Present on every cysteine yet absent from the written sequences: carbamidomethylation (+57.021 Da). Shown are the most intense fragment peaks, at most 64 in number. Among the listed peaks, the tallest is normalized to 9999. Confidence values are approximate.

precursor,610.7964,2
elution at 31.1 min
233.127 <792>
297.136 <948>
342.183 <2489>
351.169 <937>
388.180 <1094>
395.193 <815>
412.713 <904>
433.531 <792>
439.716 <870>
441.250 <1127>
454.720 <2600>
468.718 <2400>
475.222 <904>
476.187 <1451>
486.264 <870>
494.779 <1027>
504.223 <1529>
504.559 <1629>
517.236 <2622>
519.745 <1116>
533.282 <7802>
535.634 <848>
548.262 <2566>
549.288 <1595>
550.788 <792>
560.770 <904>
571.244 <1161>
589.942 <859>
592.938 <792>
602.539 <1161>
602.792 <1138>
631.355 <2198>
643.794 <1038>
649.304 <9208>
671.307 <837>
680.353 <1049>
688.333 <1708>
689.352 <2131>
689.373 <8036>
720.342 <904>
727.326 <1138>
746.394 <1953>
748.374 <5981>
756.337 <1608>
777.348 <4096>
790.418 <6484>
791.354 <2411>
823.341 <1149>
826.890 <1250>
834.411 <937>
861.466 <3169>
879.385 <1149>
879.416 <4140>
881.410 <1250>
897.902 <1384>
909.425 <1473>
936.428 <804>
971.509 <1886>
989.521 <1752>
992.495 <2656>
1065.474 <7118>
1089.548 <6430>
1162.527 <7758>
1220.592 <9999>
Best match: MPIMVTGGVCR
Confidence: 99%
Modifications: only the fixed ones; Chemical formula: C50H89N15O14S3; Calculated mass: 1219.5876 Da; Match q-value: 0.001; Source protein: NADH-dependent flavin oxidoreductase (CCNA_03179, A0A0H3CAY7); Residues: 305-315; Organism: Caulobacter vibrioides; Observed mass: 1219.578 Da
Interpreted peaks: b3 (342.18); int. PIMV (441.25); y5 (548.26); y6 (649.30); y7 (748.37); y8 (879.42); y9 (992.50); y10 (1089.55); p (1220.59)

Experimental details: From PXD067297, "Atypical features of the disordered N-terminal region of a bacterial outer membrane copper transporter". The sample was sourced from Caulobacter vibrioides NA1000. enzyme=trypsin. Spectra from timsTOF Pro.